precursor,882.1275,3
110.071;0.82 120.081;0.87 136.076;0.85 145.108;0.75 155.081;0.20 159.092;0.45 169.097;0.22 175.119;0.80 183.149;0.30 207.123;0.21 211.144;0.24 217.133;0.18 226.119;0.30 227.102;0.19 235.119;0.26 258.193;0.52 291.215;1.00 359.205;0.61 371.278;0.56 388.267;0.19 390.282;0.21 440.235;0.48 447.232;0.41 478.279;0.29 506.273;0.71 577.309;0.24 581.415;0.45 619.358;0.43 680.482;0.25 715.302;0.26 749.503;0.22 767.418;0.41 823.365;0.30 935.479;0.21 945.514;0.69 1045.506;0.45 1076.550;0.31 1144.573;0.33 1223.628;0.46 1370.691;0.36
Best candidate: [iTRAQ4plex]-LIPIVSIDVGPSSGNEVNFDQSGR
Certainty: 0.90
Modified residues: an iTRAQ 4-plex tag on the N-terminus; Calculated monoisotopic mass: 2643.3626 Da; Precursor error: -0.7 ppm; Intensity explained: 30%; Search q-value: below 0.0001; Organism: Mus musculus; Observed mass: 2643.361 Da; Residues the ladder does not order: P3-I4, S6-V17, N18-D20, Q21-G23
Interpreted peaks:
mz,ion
175.12,y1
447.23,y4
823.37,y7
258.19,b1
371.28,b2
581.42,b4
680.48,b5
749.50,b6-H2O
120.08,imm F
145.11,cleaved tag

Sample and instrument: organism=Mus musculus. Sample details: material: sperm; itraq mix: Cmtm4 knockout and wild type. Digestion enzyme: trypsin. Which instrument? Q Exactive.